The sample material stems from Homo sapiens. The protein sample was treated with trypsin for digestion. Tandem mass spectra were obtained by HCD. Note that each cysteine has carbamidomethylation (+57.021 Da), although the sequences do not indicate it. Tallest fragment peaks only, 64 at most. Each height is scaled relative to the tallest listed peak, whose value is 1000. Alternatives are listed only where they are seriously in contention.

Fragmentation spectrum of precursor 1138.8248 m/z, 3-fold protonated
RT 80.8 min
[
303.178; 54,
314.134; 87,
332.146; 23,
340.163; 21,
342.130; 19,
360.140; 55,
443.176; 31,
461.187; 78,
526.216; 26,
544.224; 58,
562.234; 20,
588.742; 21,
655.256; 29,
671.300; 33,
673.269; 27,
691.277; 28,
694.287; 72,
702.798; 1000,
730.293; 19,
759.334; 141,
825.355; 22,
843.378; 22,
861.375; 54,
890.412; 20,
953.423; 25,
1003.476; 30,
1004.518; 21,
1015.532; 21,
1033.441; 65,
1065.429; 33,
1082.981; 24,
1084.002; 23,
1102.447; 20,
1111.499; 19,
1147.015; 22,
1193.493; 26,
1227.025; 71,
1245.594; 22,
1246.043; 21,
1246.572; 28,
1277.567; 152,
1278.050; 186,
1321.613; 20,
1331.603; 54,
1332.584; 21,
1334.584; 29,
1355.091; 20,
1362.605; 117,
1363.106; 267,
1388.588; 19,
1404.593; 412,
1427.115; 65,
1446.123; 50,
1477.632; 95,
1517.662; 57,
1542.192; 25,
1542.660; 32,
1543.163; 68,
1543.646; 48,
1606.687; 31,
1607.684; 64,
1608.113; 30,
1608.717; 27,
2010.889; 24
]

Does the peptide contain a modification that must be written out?
The answer is yes: oxidation on M15.

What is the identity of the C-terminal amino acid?
Arginine, written R.

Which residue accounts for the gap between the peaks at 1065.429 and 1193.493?
The observed gap, 128.064, agrees with the residue mass of glutamine (Q), 128.059.

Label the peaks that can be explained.
303.178,y2
671.300,y5
1065.429,y8
1193.493,y9
1404.593,y11
702.798,y11 2+
1517.662,y12
759.334,y12 2+
953.423,y15 2+
1033.441,y16 2+
1082.981,y17 2+
1147.015,y18 2+
1227.025,y19 2+
1277.567,y20 2+
1362.605,y22 2+
1427.115,y23 2+
1477.632,y24 2+
1542.192,y25 2+
1606.687,y26 2+
332.146,b3
461.187,b4
562.234,b5
691.277,b6
861.375,b8
2010.889,b17
588.742,y9-NH3 2+
694.287,y11-NH3 2+
314.134,b3-H2O
443.176,b4-H2O
544.224,b5-H2O
673.269,b6-H2O
730.293,b7-H2O
843.378,b8-H2O
1331.603,b12-H2O
1332.584,b12-NH3
340.163,internal PNQ
342.130,internal TEE-H2O
360.140,internal TEE
1363.106,y22 2+ M+1

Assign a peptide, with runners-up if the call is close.
TTEETEGLTCQVCQM[+15.9949]LLPNQCSFCAHQR
Assignment confidence: 0.99

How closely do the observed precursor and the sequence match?
The mass error is -1.2 ppm, as the calculated m/z is 1138.8262.

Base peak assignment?
At m/z 702.798 the ion is y11 2+, which denotes the last 11 residues (PNQCSFCAHQR), charge 2+.

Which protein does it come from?
Zinc finger protein 592 (ZNF592, Q92610), residues 733 to 760.